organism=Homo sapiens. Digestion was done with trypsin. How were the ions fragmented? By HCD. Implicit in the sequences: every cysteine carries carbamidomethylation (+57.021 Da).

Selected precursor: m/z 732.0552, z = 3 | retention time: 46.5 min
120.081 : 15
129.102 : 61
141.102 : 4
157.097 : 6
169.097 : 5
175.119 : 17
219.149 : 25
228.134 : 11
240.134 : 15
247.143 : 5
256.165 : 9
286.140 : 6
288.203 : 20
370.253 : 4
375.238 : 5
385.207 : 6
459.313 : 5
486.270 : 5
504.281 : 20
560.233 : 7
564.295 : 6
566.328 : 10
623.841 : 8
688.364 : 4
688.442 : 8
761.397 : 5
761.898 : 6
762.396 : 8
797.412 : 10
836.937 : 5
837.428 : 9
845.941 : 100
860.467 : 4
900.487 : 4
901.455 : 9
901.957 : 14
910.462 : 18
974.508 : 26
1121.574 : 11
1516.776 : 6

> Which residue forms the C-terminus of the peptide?
R (arginine).

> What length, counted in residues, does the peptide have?
18 residues long.

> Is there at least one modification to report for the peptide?
No, there is none to report.

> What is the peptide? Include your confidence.
FVKEPAFEDITLESERKR
Confidence: firm, 99%

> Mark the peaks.
Imm-F = 120.081 | internal PA-28 = 141.102 | internal PA = 169.097 | y1 = 175.119 | a2 = 219.149 | b2 = 247.143 | b3 = 375.238 | y3 = 459.313 | b4-18 = 486.270 | b4 = 504.281 | internal PAFED = 560.233 | y9(2+) = 566.328 | y10(2+) = 623.841 | y11(2+) = 688.364 | y12(2+) = 761.898 | y12(2+) iso1 = 762.396 | y13(2+) = 797.412 | y14-18(2+) = 836.937 | y14-17(2+) = 837.428 | y14(2+) = 845.941 | y7-17 = 900.487 | y15-18(2+) = 901.455 | y15-17(2+) = 901.957 | y15(2+) = 910.462 | y16(2+) = 974.508

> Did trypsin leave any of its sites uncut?
3 missed: after K3, R16 and K17.

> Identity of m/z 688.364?
m/z 688.364, ion y11(2+), the last 11 residues (EDITLESERKR), charge 2+.

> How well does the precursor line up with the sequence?
Expected m/z 732.0549; deviation +0.4 ppm.